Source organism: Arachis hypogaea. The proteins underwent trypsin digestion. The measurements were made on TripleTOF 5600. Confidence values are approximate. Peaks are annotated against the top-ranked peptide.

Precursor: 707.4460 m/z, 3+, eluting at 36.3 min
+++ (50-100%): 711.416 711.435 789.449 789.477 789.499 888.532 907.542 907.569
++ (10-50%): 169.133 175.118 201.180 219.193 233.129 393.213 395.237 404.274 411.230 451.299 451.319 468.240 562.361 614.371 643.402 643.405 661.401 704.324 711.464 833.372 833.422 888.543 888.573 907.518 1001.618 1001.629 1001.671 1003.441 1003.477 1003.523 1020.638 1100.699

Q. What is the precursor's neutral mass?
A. In daltons, 2119.316, from (m/z − 1.00728) × 3.

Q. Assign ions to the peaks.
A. 451.319: y1, 643.405: b4-H2O, 711.435: y3, 789.477: b5, 888.543: b6, 907.542: y5, 1001.629: b7, 1020.638: y6, 1100.699: b8

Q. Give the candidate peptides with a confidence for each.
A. (itraq8)-VASVQVIVIPVPYK(itraq8) (99%)

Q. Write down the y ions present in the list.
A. y1, y3, y5 and y6.

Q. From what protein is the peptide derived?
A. proline--tRNA ligase (Ahy_B06g080798, A0A444YJ19), residues 310 to 323 (shared; other genes: 1).

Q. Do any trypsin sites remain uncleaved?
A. No, none.

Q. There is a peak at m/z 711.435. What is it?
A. That peak, m/z 711.435, is y3: the last 3 residues (PYK), charge 1+.